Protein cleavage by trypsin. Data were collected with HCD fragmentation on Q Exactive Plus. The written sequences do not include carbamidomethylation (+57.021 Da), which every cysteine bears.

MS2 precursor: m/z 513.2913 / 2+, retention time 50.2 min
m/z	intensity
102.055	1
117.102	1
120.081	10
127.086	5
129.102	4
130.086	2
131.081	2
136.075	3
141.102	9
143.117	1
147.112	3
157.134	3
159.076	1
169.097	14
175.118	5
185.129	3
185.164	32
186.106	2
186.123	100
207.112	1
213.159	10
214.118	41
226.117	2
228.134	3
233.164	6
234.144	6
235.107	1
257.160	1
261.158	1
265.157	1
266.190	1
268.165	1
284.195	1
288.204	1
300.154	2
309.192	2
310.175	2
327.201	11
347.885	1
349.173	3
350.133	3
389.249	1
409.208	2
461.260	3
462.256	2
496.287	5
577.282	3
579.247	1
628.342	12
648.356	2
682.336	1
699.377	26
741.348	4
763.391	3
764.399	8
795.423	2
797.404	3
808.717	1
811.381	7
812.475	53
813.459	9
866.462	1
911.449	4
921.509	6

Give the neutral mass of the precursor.
Multiplying (m/z − 1.00728) by 2 gives a neutral mass of 1024.568 Da.

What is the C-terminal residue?
The residue is arginine (R).

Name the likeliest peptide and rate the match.
NVLADPQLR (prob. 99%)

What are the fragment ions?
int LA-CO: 157.13
y1: 175.12
int LA: 185.13
a2: 186.12
b2: 214.12
int PQ: 226.12
y4++: 257.16
y2: 288.20
int LAD: 300.15
b3-H2O: 309.19
b3-NH3: 310.18
b3: 327.20
y4-NH3: 496.29
y5: 628.34
y6: 699.38
y7-NH3: 795.42
Probable co-eluting peptide: LVAYDLDSK (2+), giving y1 147.11, b2 213.16, y2 234.14, b3 284.20, y3 349.17, y4 462.26, y5 577.28, y7 811.38